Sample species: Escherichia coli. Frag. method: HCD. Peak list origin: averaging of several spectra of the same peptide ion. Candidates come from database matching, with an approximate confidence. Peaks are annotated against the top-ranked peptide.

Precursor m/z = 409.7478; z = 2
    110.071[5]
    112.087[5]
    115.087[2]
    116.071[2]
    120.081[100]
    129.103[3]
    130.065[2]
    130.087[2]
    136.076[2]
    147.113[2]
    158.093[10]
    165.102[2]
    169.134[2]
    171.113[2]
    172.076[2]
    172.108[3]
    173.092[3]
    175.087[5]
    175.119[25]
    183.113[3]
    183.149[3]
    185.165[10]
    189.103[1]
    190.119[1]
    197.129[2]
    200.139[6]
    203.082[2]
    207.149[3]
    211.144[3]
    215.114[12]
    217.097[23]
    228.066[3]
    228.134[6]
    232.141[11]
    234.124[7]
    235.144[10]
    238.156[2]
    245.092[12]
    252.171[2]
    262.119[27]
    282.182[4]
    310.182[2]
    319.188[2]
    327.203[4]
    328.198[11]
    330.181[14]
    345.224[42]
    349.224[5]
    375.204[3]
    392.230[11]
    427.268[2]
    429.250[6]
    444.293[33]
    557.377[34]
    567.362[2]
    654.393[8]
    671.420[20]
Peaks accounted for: 175.12: y1, 232.14: y2, 345.22: y3, 444.29: y4, 557.38: y5, 671.42: y6, 262.12: b2, 375.20: b3, 158.09: y1-NH3, 215.11: y2-NH3, 328.20: y3-NH3, 427.27: y4-NH3, 654.39: y6-NH3, 245.09: b2-NH3, 234.12: a2, 171.11: int LG, 200.14: int NL-CO, 228.13: int NL, 327.20: int NLV, 112.09: Imm-R-NH3, 120.08: Imm-F
Candidates:
- FNLVLGR, almost certain
Modified residues: none
Theoretical neutral mass: 817.4810 Da
Intensity explained: 72%
Source protein: Lactaldehyde dehydrogenase (aldA, P25553)
Location: 202-208
Organism: Escherichia coli